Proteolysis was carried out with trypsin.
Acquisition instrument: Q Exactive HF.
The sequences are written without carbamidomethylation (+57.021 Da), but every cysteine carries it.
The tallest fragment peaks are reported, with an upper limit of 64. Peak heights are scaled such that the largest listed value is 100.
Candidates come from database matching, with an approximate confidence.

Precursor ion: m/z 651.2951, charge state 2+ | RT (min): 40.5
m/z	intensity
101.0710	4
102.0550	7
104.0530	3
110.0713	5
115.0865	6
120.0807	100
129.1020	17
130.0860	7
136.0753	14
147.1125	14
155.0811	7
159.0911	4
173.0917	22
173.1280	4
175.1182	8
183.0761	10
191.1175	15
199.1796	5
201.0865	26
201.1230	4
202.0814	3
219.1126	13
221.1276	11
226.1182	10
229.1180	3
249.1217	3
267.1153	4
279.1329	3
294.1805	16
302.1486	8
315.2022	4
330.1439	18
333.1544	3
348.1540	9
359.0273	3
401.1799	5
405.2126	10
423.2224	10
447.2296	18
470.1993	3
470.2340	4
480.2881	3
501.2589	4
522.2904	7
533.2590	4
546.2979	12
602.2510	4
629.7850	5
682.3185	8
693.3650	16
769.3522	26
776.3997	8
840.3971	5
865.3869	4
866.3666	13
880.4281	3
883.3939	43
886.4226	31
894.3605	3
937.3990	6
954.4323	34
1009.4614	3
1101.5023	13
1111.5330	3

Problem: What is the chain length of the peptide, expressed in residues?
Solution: Residues: 11.

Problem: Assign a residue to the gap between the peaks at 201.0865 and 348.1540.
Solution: Gap: 147.0675 | Match: phenylalanine (F) | Residue mass: 147.0684

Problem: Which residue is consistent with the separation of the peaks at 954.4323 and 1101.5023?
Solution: The gap amounts to 147.0700; the matching residue is phenylalanine (F) at residue mass 147.0684.

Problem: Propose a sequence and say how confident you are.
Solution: EAFANSCVEFK, confident

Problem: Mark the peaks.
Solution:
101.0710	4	none
102.0550	7	a1
104.0530	3	none
110.0713	5	none
115.0865	6	none
120.0807	100	Imm-F
129.1020	17	y1-H2O
130.0860	7	y1-NH3
136.0753	14	none
147.1125	14	y1
155.0811	7	none
159.0911	4	none
173.0917	22	a2
173.1280	4	none
175.1182	8	none
183.0761	10	b2-H2O
191.1175	15	int. AF-CO
199.1796	5	none
201.0865	26	b2
201.1230	4	int. VE-CO
202.0814	3	int. NS
219.1126	13	int. AF
221.1276	11	none
226.1182	10	none
229.1180	3	int. VE
249.1217	3	none
267.1153	4	none
279.1329	3	none
294.1805	16	y2
302.1486	8	none
315.2022	4	none
330.1439	18	b3-H2O
333.1544	3	y5-NH3^2+
348.1540	9	b3
359.0273	3	none
401.1799	5	b4-H2O
405.2126	10	y3-H2O
423.2224	10	y3
447.2296	18	none
470.1993	3	none
470.2340	4	none
480.2881	3	none
501.2589	4	none
522.2904	7	y4
533.2590	4	none
546.2979	12	none
602.2510	4	b6-H2O
629.7850	5	none
682.3185	8	y5
693.3650	16	none
769.3522	26	y6
776.3997	8	none
840.3971	5	none
865.3869	4	y7-H2O
866.3666	13	y7-NH3
880.4281	3	none
883.3939	43	y7
886.4226	31	none
894.3605	3	none
937.3990	6	y8-NH3
954.4323	34	y8
1009.4614	3	none
1101.5023	13	y9
1111.5330	3	none